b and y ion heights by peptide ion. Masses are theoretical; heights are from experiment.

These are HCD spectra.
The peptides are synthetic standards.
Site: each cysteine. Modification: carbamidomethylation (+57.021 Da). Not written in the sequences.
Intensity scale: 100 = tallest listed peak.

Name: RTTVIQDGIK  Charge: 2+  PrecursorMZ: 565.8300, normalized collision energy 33
[147.113,67] [y1]
[260.197,11] [y2]
[286.182,3] [b5++]
[317.218,50] [y3]
[350.211,5] [b6++]
[359.204,3] [b3]
[407.725,6] [b7++]
[432.245,13] [y4]
[436.235,3] [b8++]
[458.272,31] [b4]
[560.304,5] [y5]
[571.356,44] [b5]
[673.388,6] [y6]
[699.415,20] [b6]
[772.456,2] [y7]
[814.442,76] [b7]
[871.463,100] [b8]
[873.504,3] [y8]
[974.552,3] [y9]
[984.547,34] [b9]

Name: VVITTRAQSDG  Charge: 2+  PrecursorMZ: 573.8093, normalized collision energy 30
[191.066,5] [y2]
[199.144,60] [b2]
[278.098,5] [y3]
[312.228,4] [b3]
[371.235,15] [b7++]
[413.276,2] [b4]
[474.741,4] [y9++]
[633.295,5] [y6]
[670.425,2] [b6]
[734.343,20] [y7]
[835.390,62] [y8]
[869.520,9] [b8]
[948.474,100] [y9]
[1047.543,9] [y10]

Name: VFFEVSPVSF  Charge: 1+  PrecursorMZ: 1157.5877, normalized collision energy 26
[247.144,7] [b2]
[253.118,7] [y2]
[352.187,2] [y3]
[394.213,9] [b3]
[449.239,100] [y4]
[523.255,51] [b4]
[536.271,64] [y5]
[622.324,27] [b5]
[635.340,7] [y6]
[709.356,31] [b6]
[764.383,4] [y7]
[806.408,15] [b7]
[905.477,19] [b8]
[911.451,5] [y8]
[992.509,9] [b9]

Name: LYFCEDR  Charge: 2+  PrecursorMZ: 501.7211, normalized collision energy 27
[175.119,5] [y1]
[277.155,22] [b2]
[290.146,4] [y2]
[363.647,14] [y5++]
[419.188,6] [y3]
[445.179,5] [y6++]
[579.219,26] [y4]
[726.288,100] [y5]
[889.351,20] [y6]

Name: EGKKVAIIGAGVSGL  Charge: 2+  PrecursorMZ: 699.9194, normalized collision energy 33
[132.102,46] [y1]
[189.123,44] [y2]
[276.155,100] [y3]
[315.166,12] [b3]
[375.224,9] [y4]
[432.245,11] [y5]
[443.261,25] [b4]
[484.300,6] [b10++]
[503.282,8] [y6]
[512.811,42] [b11++]
[542.330,34] [b5]
[560.304,23] [y7]
[562.345,10] [b12++]
[605.861,15] [b13++]
[613.367,46] [b6]
[673.388,19] [y8]
[726.451,72] [b7]
[839.535,57] [b8]
[896.556,18] [b9]
[967.594,24] [b10]
[1024.615,54] [b11]
[1123.683,25] [b12]

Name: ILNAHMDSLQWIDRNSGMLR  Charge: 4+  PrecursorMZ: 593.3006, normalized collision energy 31
[175.119,15] [y1]
[227.175,15] [b2]
[288.203,3] [y2]
[417.224,24] [y7++]
[419.243,1] [y3]
[441.711,3] [b8++]
[474.738,18] [y8++]
[476.265,4] [y4]
[531.280,45] [y9++]
[549.314,3] [b5]
[562.282,2] [b10++]
[563.297,4] [y5]
[603.302,8] [b15+++]
[624.319,100] [y10++]
[653.649,48] [y16+++]
[677.340,17] [y6]
[680.355,17] [b6]
[688.349,56] [y11++]
[715.342,43] [y18+++]
[744.891,6] [y12++]
[753.037,52] [y19+++]
[788.407,19] [y13++]
[795.382,6] [b7]
[833.441,3] [y7]
[845.920,32] [y14++]
[847.428,3] [b14++]
[882.414,19] [b8]
[911.440,53] [y15++]
[979.970,15] [y16++]
[995.498,6] [b9]
[1015.488,6] [y17++]
[1123.556,6] [b10]

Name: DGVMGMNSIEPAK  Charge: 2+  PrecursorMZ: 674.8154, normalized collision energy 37
[147.113,18] [y1]
[173.056,18] [b2]
[218.150,14] [y2]
[272.124,47] [b3]
[315.203,100] [y3]
[403.165,1] [b4]
[444.245,14] [y4]
[460.186,2] [b5]
[557.329,5] [y5]
[644.361,10] [y6]
[758.404,14] [y7]
[889.445,7] [y8]
[946.466,39] [y9]
[1077.507,20] [y10]

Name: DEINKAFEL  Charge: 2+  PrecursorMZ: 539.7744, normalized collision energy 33
[132.102,51] [y1]
[245.077,100] [b2]
[261.145,5] [y2]
[358.161,10] [b3]
[408.213,3] [y3]
[472.204,9] [b4]
[600.299,9] [b5]
[607.345,15] [y5]
[671.336,30] [b6]
[721.388,36] [y6]
[818.404,21] [b7]
[834.472,24] [y7]
[947.447,8] [b8]

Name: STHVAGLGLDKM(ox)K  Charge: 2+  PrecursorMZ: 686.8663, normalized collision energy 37
[147.113,10] [y1]
[294.148,21] [y2]
[326.146,100] [b3]
[422.243,15] [y3]
[425.214,37] [b4]
[496.251,11] [b5]
[537.270,7] [y4]
[553.273,8] [b6]
[592.826,6] [y11++]
[666.357,5] [b7]
[707.376,8] [y6]
[723.378,8] [b8]
[820.460,5] [y7]
[836.462,3] [b9]
[877.481,11] [y8]
[948.518,23] [y9]
[951.489,7] [b10]
[1047.587,10] [y10]
[1079.584,3] [b11]

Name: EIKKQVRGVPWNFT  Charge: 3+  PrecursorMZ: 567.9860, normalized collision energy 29
[120.066,16] [y1]
[243.134,1] [b2]
[267.134,22] [y2]
[519.825,20] [b9++]
[568.351,9] [b10++]
[661.391,26] [b11++]
[718.412,100] [b12++]
[791.946,11] [b13++]
[1038.642,6] [b9]

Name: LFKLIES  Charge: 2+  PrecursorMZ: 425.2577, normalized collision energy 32
[106.050,100] [y1]
[235.092,10] [y2]
[261.160,16] [b2]
[389.255,61] [b3]
[502.339,93] [b4]
[589.356,53] [y5]
[615.423,22] [b5]
[736.424,27] [y6]